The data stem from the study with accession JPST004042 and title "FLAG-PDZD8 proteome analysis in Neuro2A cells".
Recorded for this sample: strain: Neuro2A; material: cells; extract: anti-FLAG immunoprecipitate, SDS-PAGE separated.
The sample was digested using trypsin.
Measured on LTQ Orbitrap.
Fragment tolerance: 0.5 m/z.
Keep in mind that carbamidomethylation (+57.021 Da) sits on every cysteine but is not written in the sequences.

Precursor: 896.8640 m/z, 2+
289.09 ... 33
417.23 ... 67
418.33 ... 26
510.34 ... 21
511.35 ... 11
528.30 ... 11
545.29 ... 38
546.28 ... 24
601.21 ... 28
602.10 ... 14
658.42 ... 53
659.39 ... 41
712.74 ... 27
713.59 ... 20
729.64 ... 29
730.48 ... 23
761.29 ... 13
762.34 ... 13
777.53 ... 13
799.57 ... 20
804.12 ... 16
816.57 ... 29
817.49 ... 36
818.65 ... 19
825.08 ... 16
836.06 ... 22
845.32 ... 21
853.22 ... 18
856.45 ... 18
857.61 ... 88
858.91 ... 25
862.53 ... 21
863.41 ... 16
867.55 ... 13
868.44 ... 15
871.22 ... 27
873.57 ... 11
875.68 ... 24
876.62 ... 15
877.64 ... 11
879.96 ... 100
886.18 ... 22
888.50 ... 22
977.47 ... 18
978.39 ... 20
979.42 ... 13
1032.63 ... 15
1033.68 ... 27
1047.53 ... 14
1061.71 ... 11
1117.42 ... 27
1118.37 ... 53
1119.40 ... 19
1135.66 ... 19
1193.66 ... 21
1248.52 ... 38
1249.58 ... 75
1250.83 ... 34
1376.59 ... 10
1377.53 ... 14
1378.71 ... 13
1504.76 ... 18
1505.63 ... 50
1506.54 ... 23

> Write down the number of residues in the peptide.
It contains 17 residues.

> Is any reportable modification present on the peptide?
Yes. Reportable: cyclisation to pyroglutamate on the N-terminus.

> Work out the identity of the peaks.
{"289.09": "y3", "417.23": "y5", "545.29": "y6", "658.42": "y7", "816.57": "y9", "1032.63": "y11", "601.21": "b5", "761.29": "b6", "977.47": "b8", "1248.52": "b11", "1376.59": "b12", "528.30": "y6-NH3", "1117.42": "b10-H2O", "1118.37": "b10-NH3", "418.33": "y5 iso1", "602.10": "b5 iso1", "1119.40": "b10-NH3 iso1"}

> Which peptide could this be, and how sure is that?
(pyro)-QEECACESSALQGAGGR
Assignment confidence: 99%

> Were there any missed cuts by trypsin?
Missed sites: 0.

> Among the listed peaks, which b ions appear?
b5, b6, b8, b11 and b12.